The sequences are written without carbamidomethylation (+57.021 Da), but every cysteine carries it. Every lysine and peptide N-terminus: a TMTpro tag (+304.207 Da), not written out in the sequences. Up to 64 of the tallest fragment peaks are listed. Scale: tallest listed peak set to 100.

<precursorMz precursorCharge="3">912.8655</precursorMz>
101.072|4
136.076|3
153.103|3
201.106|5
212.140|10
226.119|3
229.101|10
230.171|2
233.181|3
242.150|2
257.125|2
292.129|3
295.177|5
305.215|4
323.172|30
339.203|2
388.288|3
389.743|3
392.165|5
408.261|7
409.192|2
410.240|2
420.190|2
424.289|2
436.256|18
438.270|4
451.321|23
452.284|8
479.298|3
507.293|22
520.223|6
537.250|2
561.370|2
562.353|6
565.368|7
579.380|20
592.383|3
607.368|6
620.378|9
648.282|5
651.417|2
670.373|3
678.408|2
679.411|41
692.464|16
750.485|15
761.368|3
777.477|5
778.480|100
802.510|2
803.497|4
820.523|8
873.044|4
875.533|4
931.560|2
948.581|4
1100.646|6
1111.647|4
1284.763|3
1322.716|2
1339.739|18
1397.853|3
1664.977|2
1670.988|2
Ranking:
- FINVPPQIALPMYQQLQK (almost certain, 99%)
Modified residues: only the fixed ones | Chemical formula: C116[13C]14H208N26[15N]4O31S | Precursor error: +1.9 ppm | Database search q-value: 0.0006 | From protein: BRCA2 and CDKN1A-interacting protein (BCCIP, Q9P287) | Taxon: Homo sapiens | Precursor neutral mass: 2735.575 Da | Order taken from the database: P6-Q7, I8-A9, P11-M12
Assigned peaks:
101.072|4 = imm Q
136.076|3 = imm Y
153.103|3 = ?
201.106|5 = internal PM-CO
212.140|10 = ?
226.119|3 = internal PQ
229.101|10 = internal PM
230.171|2 = ?
233.181|3 = ?
242.150|2 = internal QI
257.125|2 = internal QQ
292.129|3 = internal YQ
295.177|5 = ?
305.215|4 = whole tag
323.172|30 = internal PPQ
339.203|2 = internal PQI
388.288|3 = ?
389.743|3 = ?
392.165|5 = internal PMY
408.261|7 = ?
409.192|2 = ?
410.240|2 = internal PQIA
420.190|2 = internal YQQ
424.289|2 = a1+
436.256|18 = internal PPQI
438.270|4 = ?
451.321|23 = y1+
452.284|8 = b1+
479.298|3 = ?
507.293|22 = internal PPQIA
520.223|6 = internal PMYQ
537.250|2 = ?
561.370|2 = y2-H2O+
562.353|6 = y2-NH3+
565.368|7 = b2+
579.380|20 = y2+
592.383|3 = ?
607.368|6 = ?
620.378|9 = internal PPQIAL
648.282|5 = internal PMYQQ
651.417|2 = a3+
670.373|3 = y8++
678.408|2 = ?
679.411|41 = b3+
692.464|16 = y3+
750.485|15 = a4+
761.368|3 = internal PMYQQL
777.477|5 = ?
778.480|100 = b4+
802.510|2 = y4-H2O+
803.497|4 = y4-NH3+
820.523|8 = y4+
873.044|4 = ?
875.533|4 = b5+
931.560|2 = y5-NH3+
948.581|4 = y5+
1100.646|6 = b7+
1111.647|4 = y6+
1284.763|3 = b9+
1322.716|2 = y8-NH3+
1339.739|18 = y8+
1397.853|3 = b10+
1664.977|2 = ?
1670.988|2 = ?

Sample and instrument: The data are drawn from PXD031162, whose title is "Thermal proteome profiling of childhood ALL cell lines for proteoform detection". Source organism: Homo sapiens. The sample: material: cells; health: childhood B cell precursor acute lymphoblastic leukemia; extract: soluble protein after heat treatment; fraction: 56. The peptides come from proteins digested with trypsin. The instrument was Q Exactive HF, and the fragmentation method was HCD.